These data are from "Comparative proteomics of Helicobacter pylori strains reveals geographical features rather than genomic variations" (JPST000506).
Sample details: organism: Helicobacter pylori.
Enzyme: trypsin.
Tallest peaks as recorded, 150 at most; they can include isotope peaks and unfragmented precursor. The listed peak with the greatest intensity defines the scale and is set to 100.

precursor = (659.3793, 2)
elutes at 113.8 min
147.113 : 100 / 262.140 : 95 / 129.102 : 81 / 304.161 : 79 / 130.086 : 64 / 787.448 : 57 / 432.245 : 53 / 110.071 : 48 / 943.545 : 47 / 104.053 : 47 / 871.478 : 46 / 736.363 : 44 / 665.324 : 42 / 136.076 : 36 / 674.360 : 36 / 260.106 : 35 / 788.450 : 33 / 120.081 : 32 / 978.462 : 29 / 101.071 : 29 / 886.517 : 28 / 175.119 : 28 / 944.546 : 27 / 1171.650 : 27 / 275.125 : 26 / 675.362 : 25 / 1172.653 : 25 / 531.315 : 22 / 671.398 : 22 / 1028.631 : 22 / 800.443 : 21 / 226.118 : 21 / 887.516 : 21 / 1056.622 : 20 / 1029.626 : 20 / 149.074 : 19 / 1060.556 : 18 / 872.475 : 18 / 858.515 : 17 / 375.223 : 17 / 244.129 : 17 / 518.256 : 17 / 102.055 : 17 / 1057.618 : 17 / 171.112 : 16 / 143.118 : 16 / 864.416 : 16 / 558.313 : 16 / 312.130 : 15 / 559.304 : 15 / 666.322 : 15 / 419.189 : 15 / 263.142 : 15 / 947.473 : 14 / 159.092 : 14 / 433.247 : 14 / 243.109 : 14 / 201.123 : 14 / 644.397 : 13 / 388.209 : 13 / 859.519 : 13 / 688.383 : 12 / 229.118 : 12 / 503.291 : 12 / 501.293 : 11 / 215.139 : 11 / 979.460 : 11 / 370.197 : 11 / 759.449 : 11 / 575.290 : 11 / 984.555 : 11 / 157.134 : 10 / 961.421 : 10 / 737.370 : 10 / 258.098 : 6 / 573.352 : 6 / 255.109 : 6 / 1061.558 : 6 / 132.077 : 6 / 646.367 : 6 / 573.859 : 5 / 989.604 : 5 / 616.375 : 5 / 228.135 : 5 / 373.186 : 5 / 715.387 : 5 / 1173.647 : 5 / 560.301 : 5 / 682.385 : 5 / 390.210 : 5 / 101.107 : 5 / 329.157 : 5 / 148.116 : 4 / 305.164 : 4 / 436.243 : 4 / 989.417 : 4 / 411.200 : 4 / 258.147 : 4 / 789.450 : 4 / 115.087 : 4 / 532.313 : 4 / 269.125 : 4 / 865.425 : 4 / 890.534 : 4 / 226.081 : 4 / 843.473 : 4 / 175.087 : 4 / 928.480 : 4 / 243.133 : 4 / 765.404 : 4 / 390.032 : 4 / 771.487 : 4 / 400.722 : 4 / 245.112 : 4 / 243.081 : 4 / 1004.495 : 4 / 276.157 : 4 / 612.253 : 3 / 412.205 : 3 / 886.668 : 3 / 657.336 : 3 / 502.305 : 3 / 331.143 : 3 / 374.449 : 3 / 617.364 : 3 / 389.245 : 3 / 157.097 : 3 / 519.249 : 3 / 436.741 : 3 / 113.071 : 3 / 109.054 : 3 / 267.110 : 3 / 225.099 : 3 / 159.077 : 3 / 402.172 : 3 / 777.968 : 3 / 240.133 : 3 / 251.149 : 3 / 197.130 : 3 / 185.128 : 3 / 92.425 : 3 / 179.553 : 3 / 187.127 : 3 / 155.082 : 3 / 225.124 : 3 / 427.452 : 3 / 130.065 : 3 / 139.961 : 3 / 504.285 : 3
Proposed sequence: D[Carbamidomethyl]RVFVLVGLDK (prob. 0.45); else [Carbamidomethyl]-DRVFVLVGLDK (prob. 0.40)
Protein match: LPP20 lipoprotein (lpp20, P0A0V0)
Residues: 150-160
Peak annotations for the leading candidate: 101.107 [Imm-K]; 120.081 [Imm-F]; 129.102 [y1-H2O]; 130.086 [y1-NH3]; 147.113 [y1]; 148.116 [y1 M+1]; 244.129 [y2-H2O]; 245.112 [y2-NH3]; 262.140 [y2]; 263.142 [y2 M+1]; 312.130 [b2-NH3]; 329.157 [b2]; 375.223 [y3]; 411.200 [b3-NH3]; 432.245 [y4]; 433.247 [y4 M+1]; 531.315 [y5]; 573.352 [y10^2]; 575.290 [b4]; 644.397 [y6]; 646.367 [a5]; 657.336 [b5-NH3]; 674.360 [b5]; 675.362 [b5 M+1]; 759.449 [a6]; 787.448 [b6]; 788.450 [b6 M+1]; 789.450 [b6 M+2]; 858.515 [a7]; 859.519 [a7 M+1]; 886.517 [b7]; 887.516 [b7 M+1]; 890.534 [y8]; 943.545 [b8]; 944.546 [b8 M+1]; 989.604 [y9]; 1028.631 [a9]; 1029.626 [a9 M+1]; 1056.622 [b9]; 1057.618 [b9 M+1]; 1171.650 [b10]; 1172.653 [b10 M+1]; 1173.647 [b10 M+2]